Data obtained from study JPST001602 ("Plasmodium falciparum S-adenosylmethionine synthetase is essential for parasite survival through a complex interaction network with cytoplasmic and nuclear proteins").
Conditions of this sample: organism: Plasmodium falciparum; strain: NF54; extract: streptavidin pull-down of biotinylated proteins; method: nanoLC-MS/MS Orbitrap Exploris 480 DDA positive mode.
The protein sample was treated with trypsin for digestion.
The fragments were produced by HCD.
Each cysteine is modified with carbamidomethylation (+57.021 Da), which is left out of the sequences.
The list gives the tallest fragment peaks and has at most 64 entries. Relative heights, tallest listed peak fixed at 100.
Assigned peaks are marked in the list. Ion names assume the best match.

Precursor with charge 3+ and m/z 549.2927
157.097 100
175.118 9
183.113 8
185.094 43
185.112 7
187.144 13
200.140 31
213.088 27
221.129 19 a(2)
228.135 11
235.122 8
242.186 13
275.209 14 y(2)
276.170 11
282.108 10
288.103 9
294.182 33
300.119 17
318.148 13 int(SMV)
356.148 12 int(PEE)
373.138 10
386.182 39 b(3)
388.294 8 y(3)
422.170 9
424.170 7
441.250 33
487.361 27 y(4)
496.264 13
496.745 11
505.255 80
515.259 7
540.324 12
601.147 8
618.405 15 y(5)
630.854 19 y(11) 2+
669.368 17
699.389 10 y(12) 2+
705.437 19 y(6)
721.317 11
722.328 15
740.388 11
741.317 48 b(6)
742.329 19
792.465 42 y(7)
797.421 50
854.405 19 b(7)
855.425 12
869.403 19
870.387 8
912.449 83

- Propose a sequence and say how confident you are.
  TFHPEEISSMVLKK (confidence 99%)
Likely also present: SPDGAEVFFK, charge 2, m/z 548.77; its peaks: 185.094 = b(2), 294.182 = y(2), 300.119 = b(3), 441.250 = y(3), 540.324 = y(4), 669.368 = y(5), 797.421 = y(7), 912.449 = y(8)